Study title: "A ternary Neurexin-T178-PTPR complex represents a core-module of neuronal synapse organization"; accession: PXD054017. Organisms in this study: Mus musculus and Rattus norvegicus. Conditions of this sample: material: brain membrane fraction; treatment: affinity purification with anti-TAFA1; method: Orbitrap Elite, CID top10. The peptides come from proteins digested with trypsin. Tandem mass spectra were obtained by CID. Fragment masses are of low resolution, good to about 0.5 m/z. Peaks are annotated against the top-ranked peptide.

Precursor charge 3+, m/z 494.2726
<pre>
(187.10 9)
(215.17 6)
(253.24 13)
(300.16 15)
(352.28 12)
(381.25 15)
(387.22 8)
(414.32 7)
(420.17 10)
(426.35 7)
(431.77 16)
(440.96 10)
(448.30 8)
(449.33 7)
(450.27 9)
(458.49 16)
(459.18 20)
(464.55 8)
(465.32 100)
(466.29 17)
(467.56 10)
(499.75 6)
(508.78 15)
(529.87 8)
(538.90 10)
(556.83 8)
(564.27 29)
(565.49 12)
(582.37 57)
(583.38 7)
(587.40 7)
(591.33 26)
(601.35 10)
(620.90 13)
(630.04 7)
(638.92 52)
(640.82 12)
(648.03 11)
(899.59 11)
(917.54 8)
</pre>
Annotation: y2+ = 253.24, y3+ = 352.28, y4+ = 465.32, y5+ = 564.27, y8++ = 440.96, y11++ = 591.33, y12++ = 648.03, b2+ = 187.10, b3+ = 300.16, b4+ = 387.22, b6+ = 601.35, b9+ = 917.54, b9++ = 459.18, b10++ = 508.78, y7-H2O++ = 381.25, y8-H2O++ = 431.77, y10-H2O++ = 538.90, y11-H2O++ = 582.37, y12-H2O++ = 638.92, b9-H2O++ = 450.27, b10-H2O++ = 499.75, y4+ iso1 = 466.29
Interpretation: DALSTLTNTVIVPH [99%]
Modified residues: none | Molecular formula: C65H109N17O22 | Theoretical neutral mass: 1479.7933 Da | Precursor error: +1.8 ppm | Backbone bonds with an ion: 8 of 13